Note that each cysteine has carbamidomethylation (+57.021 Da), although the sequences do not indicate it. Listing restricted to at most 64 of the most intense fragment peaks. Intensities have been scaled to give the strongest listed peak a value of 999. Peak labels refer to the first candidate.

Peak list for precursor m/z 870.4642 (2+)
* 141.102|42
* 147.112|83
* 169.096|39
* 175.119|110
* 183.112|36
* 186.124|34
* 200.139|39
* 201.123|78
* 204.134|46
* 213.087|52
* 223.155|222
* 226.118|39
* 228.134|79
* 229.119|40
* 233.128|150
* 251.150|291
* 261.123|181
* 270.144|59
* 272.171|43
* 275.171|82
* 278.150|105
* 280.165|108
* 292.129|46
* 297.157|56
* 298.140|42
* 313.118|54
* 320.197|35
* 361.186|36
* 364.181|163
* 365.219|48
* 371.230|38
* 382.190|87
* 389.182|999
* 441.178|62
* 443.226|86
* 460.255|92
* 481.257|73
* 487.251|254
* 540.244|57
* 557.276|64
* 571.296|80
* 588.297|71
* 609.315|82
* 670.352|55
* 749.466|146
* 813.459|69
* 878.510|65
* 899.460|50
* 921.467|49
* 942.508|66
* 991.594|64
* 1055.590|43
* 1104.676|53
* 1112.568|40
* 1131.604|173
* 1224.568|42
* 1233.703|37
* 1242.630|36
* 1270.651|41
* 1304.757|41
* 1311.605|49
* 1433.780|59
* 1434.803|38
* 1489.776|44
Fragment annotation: 147.112 [y_1], 186.124 [y_2-H2O], 204.134 [y_2], 223.155 [a_2], 251.150 [b_2], 275.171 [y_3], 364.181 [b_3-H2O], 382.190 [b_3], 481.257 [b_4], 487.251 [y_5], 588.297 [y_6], 609.315 [b_5], 921.467 [y_9], 1131.604 [y_11], 1242.630 [y_12-NH3], 1489.776 [y_14]
Candidates: {"HLMVQPLGYLTPDAGK": 0.99}
PTMs: none
Elemental formula: C79H126N20O22S
Calculated mass: 1738.9076 Da
Precursor mass error: +3.6 ppm
Bonds covered: 10 of 15
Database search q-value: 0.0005

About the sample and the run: Conditions of this sample: organism: Meandrina meandrites; material: coral nubbin (tissue with skeleton). Digest: trypsin. The mass spectrometer used for acquisition was Orbitrap Fusion Lumos.